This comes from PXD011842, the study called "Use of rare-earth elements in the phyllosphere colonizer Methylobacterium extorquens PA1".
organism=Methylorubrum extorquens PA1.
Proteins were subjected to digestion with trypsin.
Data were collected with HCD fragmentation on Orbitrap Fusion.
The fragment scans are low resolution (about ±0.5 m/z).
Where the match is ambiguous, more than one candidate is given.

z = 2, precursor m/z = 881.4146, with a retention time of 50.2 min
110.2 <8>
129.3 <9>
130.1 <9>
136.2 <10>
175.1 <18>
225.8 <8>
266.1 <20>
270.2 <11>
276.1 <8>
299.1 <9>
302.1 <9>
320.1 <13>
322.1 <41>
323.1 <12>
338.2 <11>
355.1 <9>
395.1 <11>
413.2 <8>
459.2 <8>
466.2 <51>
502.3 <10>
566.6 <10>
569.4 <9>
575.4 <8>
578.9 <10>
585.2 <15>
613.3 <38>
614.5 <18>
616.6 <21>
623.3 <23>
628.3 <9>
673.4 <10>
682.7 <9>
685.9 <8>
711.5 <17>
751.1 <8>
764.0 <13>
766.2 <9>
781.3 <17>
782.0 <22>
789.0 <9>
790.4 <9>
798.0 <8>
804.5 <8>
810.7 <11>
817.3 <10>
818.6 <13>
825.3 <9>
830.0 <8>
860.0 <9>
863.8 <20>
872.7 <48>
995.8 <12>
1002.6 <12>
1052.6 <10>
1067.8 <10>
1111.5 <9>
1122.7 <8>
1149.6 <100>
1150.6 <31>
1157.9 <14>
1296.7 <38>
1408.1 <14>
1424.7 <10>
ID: LSHQFPGGSIDEGDFR
Confidence: confident
PTMs: none
Formula: C77H112N22O26
Mass error: +1.6 ppm
Share of listed intensity explained: 51%
Bond coverage: 9 of 15
Protein match: C4-dicarboxylate ABC transporter (dctP, A0A1S1P477)
Observed mass: 1760.815 Da
Stretches of unproven order: L1-S2, S9-D11, E12-D14
Annotation: 110.2 imm. H; 175.1 y1+; 320.1 b3-H2O+; 322.1 y2+; 338.2 b3+; 413.2 b8++; 466.2 b4+; 575.4 y11++; 585.2 a5+; 613.3 b5+; 614.5 b5+ M+1; 623.3 y5+; 781.3 y14++; 872.7 precursor-H2O++; 1052.6 y10+; 1149.6 y11+; 1150.6 y11+ M+1; 1296.7 y12+; 1424.7 y13+